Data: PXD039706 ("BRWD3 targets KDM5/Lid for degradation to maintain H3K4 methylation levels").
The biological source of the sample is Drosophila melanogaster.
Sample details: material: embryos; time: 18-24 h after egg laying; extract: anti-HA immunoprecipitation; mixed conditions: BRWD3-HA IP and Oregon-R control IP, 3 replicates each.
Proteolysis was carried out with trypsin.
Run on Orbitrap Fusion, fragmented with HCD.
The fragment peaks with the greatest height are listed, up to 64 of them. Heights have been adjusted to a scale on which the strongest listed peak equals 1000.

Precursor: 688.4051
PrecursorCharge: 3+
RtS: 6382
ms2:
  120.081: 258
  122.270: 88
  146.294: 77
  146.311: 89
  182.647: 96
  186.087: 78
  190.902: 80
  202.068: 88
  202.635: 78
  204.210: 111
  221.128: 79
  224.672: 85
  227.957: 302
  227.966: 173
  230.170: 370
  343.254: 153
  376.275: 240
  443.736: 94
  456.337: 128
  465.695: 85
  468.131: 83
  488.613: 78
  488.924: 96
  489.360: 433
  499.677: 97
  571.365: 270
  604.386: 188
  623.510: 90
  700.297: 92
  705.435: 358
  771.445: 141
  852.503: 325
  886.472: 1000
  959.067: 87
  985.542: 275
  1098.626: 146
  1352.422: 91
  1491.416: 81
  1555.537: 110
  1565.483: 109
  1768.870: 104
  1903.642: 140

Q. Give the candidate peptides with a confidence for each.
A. [TMT6plex]-LIDAEDVLIFTDLK[TMT6plex]
Conf.: very strong, 99%

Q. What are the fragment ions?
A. [(120.081, "imm. F"), (230.170, "whole tag"), (343.254, "b1"), (376.275, "y1"), (456.337, "b2"), (489.360, "y2"), (571.365, "b3"), (604.386, "y3"), (705.435, "y4"), (771.445, "b5"), (852.503, "y5"), (886.472, "b6"), (985.542, "b7"), (1098.626, "b8")]

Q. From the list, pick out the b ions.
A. b1, b2, b3, b5, b6, b7 and b8.

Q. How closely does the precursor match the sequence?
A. Computed m/z 688.4062, giving -1.6 ppm error.